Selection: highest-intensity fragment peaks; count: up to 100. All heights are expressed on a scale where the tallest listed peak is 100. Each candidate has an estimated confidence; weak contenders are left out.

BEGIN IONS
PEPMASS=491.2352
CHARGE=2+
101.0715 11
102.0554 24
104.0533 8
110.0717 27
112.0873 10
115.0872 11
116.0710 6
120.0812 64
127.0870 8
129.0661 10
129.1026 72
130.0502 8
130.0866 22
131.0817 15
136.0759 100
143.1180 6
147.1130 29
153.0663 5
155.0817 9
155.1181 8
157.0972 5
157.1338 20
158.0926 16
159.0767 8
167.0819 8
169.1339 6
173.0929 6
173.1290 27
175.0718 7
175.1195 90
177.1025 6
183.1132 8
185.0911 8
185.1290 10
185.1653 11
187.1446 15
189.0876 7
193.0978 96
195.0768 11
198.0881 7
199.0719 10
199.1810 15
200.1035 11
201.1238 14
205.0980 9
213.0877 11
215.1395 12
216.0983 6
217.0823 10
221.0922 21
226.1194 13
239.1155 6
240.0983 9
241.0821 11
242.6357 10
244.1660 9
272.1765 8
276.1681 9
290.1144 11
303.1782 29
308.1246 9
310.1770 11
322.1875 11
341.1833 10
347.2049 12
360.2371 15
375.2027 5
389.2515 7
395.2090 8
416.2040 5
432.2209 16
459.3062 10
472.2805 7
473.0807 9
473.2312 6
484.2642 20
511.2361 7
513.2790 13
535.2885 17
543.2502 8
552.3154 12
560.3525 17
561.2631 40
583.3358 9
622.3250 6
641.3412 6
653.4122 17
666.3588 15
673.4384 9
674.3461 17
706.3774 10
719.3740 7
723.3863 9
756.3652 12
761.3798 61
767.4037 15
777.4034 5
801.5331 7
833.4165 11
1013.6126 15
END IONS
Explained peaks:
ion	m/z
y1	175.1195
y2	303.1782
y3	432.2209
y4	561.2631
y5	674.3461
y6	761.3798
b2	221.0922
b3	308.1246
y1-NH3	158.0926
y4-H2O	543.2502
b3-H2O	290.1144
a2	193.0978
imm(Q)	101.0715
imm(E)	102.0554
imm(R-NH3)	112.0873
imm(Y)	136.0759
Candidate peptides:
#1 GYSLEEQR [99%]
Mods: none; Chemical formula: C41H64N12O16; Calculated monoisotopic mass: 980.4563 Da; Mass error: -0.5 ppm; Share of listed intensity explained: 36%; Backbone bonds with an ion: 6 of 7; Organism: Homo sapiens; Precursor neutral mass: 980.456 Da; Specificity: one end was not made by the enzyme

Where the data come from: The sample under study is from Homo sapiens. Sample details: strain: HCT116 RAD21-mAID-mClover OsTIR1; material: chromatin-bound protein immunoprecipitate. The digest was prepared with trypsin. The mass spectrometer was Q Exactive. Where isotope peaks gave a fragment's charge, it was converted to its singly charged m/z.